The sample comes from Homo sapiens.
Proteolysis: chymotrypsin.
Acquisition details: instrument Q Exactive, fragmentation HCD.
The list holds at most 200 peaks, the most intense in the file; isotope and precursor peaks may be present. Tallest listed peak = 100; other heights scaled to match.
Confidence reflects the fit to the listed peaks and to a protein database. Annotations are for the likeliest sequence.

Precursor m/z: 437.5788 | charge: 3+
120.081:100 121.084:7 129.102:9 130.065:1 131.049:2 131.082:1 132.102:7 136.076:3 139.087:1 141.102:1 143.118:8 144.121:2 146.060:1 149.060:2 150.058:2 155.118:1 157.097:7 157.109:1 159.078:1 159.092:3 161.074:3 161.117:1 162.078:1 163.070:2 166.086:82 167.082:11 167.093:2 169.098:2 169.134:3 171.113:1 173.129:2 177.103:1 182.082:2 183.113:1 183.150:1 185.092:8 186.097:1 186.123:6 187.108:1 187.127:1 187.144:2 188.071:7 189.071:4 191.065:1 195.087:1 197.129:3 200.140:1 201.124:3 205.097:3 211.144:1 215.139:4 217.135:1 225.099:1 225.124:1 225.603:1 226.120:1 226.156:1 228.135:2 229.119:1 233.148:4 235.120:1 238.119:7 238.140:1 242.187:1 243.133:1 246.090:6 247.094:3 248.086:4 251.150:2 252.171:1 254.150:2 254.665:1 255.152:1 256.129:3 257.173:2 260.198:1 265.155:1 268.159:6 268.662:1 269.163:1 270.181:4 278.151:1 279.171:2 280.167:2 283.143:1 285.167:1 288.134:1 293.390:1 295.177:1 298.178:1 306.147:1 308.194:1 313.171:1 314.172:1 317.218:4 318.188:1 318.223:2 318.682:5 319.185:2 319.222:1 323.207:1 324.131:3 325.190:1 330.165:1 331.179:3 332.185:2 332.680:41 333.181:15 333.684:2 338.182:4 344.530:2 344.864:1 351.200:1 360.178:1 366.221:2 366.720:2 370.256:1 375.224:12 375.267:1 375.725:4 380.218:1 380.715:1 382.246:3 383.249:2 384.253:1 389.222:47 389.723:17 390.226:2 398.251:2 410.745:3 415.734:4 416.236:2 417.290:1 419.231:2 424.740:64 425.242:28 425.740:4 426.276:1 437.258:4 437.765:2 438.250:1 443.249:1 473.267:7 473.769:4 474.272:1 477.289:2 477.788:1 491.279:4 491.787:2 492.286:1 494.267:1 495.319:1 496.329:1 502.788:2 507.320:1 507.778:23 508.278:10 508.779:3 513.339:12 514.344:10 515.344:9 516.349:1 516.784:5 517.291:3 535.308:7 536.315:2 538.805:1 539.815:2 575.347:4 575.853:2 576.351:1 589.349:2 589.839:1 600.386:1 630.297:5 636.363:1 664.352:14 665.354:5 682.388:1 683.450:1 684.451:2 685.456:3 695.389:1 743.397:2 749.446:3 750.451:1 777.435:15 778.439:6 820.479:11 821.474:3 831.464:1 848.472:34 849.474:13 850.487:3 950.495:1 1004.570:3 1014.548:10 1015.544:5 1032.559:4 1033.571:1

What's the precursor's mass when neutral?
1309.715 Da. Working: subtract the proton mass 1.00728 from the m/z, then multiply by 3.

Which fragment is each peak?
[(120.081, "imm F"), (121.084, "imm F 13C"), (141.102, "int AP-CO"), (157.097, "int PS-CO"), (166.086, "y1+"), (167.082, "int PS-H2O"), (169.098, "int AP"), (173.129, "int SI-CO"), (183.113, "int SI-H2O"), (185.092, "int PS"), (186.097, "int PS 13C"), (201.124, "int SI"), (215.139, "int EL-CO"), (225.124, "int EL-H2O"), (238.119, "int APS-H2O"), (243.133, "int EL"), (251.150, "int LH"), (256.129, "int APS"), (257.173, "a2+"), (268.159, "b4++"), (268.662, "b4++ 13C"), (269.163, "b4++ 13C2"), (279.171, "y2+"), (280.167, "int PSI-H2O"), (285.167, "b2+"), (298.178, "int PSI"), (314.172, "int ELA"), (332.680, "b5++"), (333.181, "b5++ 13C"), (333.684, "b5++ 13C2"), (370.256, "a3+"), (380.218, "b6-H2O++"), (389.222, "b6++"), (389.723, "b6++ 13C"), (390.226, "b6++ 13C2"), (398.251, "b3+"), (415.734, "b7-H2O++"), (416.236, "b7-H2O++ 13C"), (424.740, "b7++"), (425.242, "b7++ 13C"), (425.740, "b7++ 13C2"), (473.267, "b8++"), (473.769, "b8++ 13C"), (474.272, "b8++ 13C2"), (507.778, "b9-H2O++"), (508.278, "b9-H2O++ 13C"), (508.779, "b9-H2O++ 13C2"), (516.784, "b9++"), (535.308, "b4+"), (536.315, "b4+ 13C"), (664.352, "b5+"), (665.354, "b5+ 13C"), (749.446, "a6+"), (750.451, "a6+ 13C"), (777.435, "b6+"), (778.439, "b6+ 13C"), (820.479, "a7+"), (848.472, "b7+"), (849.474, "b7+ 13C"), (1014.548, "b9-H2O+"), (1015.544, "b9-H2O+ 13C"), (1032.559, "b9+"), (1033.571, "b9+ 13C")]

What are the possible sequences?
RQLHELAPSIF
Confidence in the match: 0.99
Apparently also in the isolation window: GMGIPVGKL [z=2] - y1+ 132.102, b2+ 189.071, b3+ 246.090, y2+ 260.198, y3+ 317.218, y5+ 513.339, y7+ 683.450